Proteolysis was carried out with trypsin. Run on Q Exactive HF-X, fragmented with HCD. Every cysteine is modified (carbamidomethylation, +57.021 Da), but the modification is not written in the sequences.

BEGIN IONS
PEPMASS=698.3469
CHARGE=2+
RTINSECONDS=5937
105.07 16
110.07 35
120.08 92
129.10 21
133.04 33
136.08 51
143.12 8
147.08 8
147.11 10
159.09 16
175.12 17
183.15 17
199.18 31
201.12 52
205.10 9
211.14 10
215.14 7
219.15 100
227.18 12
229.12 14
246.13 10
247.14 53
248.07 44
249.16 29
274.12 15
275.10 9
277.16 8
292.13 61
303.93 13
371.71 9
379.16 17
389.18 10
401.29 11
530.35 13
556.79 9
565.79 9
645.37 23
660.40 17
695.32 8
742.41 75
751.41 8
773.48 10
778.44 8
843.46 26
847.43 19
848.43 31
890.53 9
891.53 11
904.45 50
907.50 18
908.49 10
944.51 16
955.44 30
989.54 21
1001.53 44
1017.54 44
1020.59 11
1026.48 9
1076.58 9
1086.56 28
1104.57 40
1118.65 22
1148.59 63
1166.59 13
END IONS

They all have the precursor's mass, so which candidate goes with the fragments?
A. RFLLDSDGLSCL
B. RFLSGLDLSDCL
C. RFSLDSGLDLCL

Answer: A (RFLLDSDGLSCL).

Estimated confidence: 90%
Ion assignments: 120.08 is Imm-F, 133.04 is Imm-C(cam), 274.12 is y2-H2O+, 292.13 is y2+, 379.16 is y3+, 530.35 is b4+, 645.37 is b5+, 847.43 is b7+, 904.45 is b8+, 989.54 is a9+, 1017.54 is b9+, 1076.58 is a10+, 1086.56 is b10-H2O+, 1104.57 is b10+